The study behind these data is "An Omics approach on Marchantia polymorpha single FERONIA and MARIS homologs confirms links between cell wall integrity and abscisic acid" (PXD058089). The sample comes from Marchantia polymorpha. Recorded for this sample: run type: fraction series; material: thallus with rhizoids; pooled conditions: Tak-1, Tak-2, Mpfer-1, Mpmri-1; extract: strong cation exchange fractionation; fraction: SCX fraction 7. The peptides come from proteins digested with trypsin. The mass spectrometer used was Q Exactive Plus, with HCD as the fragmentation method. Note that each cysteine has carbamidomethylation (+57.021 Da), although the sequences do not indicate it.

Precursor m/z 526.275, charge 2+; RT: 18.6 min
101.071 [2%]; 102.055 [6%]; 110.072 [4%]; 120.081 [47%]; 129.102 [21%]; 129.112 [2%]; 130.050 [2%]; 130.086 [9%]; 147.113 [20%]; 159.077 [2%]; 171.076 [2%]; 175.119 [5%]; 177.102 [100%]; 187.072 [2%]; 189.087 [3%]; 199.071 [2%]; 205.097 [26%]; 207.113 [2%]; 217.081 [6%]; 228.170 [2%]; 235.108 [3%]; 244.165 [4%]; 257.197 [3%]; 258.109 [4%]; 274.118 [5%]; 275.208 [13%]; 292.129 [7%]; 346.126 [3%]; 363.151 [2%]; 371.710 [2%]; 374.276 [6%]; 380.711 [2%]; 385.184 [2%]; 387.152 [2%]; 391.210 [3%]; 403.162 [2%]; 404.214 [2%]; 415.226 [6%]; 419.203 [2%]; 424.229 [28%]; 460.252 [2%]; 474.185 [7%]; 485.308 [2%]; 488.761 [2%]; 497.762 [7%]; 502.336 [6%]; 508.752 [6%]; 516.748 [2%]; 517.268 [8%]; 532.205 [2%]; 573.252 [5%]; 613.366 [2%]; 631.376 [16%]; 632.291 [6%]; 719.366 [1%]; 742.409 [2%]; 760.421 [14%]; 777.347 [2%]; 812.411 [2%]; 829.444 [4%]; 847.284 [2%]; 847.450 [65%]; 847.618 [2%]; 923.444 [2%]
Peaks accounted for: 101.071 [Q immonium]; 102.055 [E immonium]; 120.081 [F immonium]; 129.102 [y1-18]; 130.086 [y1-17]; 147.113 [y1]; 177.102 [a2]; 189.087 [int. SE-28]; 199.071 [int. SE-18]; 205.097 [b2]; 207.113 [int. FS-28]; 217.081 [int. SE]; 228.170 [int. VK]; 235.108 [int. FS]; 257.197 [y2-18]; 258.109 [int. EQ]; 274.118 [b3-18]; 275.208 [y2]; 292.129 [b3]; 346.126 [int. SEE]; 371.710 [y6-18(2+)]; 374.276 [y3]; 380.711 [y6(2+)]; 387.152 [int. EEQ]; 403.162 [b4-18]; 415.226 [y7-18(2+)]; 424.229 [y7(2+)]; 474.185 [int. SEEQ]; 485.308 [y4-17]; 488.761 [y8-18(2+)]; 497.762 [y8(2+)]; 502.336 [y4]; 517.268 [parent-18(2+)]; 532.205 [b5-18]; 613.366 [y5-18]; 631.376 [y5]; 742.409 [y6-18]; 760.421 [y6]; 777.347 [b7]; 829.444 [y7-18]; 847.450 [y7]
Rank 1: GFSEEQVKK [very high]
Modified residues: none; Formula: C46H74N12O16; Share of listed intensity explained: 88%; Backbone bonds with an ion: 8 of 8; Source protein: glutamate synthase (ferredoxin) (AXG93_3217s1470, A0A176VWF3); Position in protein: 903-911; Species: Marchantia polymorpha; Stretches of unproven order: none